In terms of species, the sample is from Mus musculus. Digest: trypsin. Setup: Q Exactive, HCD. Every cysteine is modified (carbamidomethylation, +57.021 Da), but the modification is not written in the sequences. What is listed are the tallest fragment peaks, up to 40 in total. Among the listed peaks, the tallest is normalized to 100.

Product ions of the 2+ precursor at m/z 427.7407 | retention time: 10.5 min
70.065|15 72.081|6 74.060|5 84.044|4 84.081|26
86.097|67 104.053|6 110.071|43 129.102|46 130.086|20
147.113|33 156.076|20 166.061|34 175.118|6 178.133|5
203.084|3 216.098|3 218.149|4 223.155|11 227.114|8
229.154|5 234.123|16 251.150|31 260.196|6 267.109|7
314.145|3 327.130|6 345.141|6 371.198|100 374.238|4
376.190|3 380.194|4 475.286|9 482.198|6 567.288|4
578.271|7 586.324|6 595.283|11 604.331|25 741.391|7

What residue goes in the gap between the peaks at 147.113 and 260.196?
With a residue mass of 113.084, leucine or isoleucine (L/I) matches the gap of 113.083.

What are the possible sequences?
IHETNLK (99%)

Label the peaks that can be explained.
y1 147.11
y2 260.20
y3 374.24
y4 475.29
y5 604.33
y6 741.39
y6 2+ 371.20
b2 251.15
b3 380.19
b5 595.28
y1-H2O 129.10
y1-NH3 130.09
y5-H2O 586.32
a2 223.16
a5 567.29
int(TN) 216.10
int(HE) 267.11
int(ETN-H2O) 327.13
int(ETN) 345.14
int(HETN) 482.20
imm. T 74.06
imm. E-H2O 84.04
imm. K-NH3 84.08
imm. L/I 86.10
imm. H 110.07